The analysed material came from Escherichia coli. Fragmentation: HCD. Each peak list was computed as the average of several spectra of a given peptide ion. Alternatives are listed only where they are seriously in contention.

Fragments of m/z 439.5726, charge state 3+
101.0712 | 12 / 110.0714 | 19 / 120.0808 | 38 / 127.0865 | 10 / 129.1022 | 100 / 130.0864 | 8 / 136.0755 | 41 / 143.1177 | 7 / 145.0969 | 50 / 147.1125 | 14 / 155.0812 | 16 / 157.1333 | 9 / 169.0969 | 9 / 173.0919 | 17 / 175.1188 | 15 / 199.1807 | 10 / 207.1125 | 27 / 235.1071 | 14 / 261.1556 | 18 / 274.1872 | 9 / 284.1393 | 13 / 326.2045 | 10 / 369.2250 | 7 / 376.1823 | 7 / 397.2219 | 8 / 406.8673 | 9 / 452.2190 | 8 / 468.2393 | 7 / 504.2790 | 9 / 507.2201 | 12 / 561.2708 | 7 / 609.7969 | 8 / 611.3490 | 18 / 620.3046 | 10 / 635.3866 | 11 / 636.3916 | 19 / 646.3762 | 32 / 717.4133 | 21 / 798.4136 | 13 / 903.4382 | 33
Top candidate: TAIKPWLMDNK [near certain, 99%]
PTMs: none; Molecular formula: C60H97N15O16S; Monoisotopic mass: 1315.6958 Da; Matched intensity: 43%; Protein's organism: Escherichia coli; Residues the ladder does not order: T1-A2, I3-K4, P5-W6
Peak assignments:
y1: 147.1125
y2: 261.1556
y3: 376.1823
y4: 507.2201
y5: 620.3046
y7: 903.4382
y7^2: 452.2190
b2: 173.0919
y1-H2O: 129.1022
y1-NH3: 130.0864
b2-H2O: 155.0812
a2: 145.0969
internal PWL: 397.2219